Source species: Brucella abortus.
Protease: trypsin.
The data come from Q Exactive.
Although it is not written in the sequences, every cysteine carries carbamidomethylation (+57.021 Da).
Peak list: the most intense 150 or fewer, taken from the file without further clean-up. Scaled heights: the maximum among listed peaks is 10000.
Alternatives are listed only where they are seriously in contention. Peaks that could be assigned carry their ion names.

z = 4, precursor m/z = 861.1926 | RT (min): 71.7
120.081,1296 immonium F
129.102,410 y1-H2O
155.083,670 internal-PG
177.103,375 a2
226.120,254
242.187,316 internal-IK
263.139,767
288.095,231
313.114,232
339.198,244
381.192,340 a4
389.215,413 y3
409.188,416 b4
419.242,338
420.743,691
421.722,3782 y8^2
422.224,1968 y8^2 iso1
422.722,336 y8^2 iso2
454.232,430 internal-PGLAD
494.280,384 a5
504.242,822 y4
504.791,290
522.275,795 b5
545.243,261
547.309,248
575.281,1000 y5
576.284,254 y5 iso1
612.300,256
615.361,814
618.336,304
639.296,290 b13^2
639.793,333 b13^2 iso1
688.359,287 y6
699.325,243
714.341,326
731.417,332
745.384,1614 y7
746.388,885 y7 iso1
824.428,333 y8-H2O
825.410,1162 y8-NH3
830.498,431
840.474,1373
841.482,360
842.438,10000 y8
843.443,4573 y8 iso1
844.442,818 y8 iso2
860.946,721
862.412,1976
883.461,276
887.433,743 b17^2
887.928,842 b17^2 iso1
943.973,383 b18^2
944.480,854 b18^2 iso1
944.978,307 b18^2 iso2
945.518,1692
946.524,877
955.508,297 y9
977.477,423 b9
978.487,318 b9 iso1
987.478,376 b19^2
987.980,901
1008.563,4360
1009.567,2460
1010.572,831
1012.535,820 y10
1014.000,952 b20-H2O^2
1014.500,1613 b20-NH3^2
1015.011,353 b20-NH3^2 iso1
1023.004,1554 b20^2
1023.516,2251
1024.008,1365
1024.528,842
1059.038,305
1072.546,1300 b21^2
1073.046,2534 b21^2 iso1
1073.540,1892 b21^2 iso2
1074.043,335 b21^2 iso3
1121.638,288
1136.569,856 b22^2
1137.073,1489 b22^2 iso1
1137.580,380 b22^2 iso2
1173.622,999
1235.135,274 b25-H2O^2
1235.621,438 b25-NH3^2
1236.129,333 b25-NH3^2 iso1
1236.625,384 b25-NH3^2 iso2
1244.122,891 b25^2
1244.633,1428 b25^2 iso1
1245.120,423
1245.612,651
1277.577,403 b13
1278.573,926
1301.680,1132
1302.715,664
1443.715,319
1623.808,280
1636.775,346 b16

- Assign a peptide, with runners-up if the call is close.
  GFGFIKPDDGGADIFVHISAVQASGLPGLADNQK
Estimated confidence: almost certain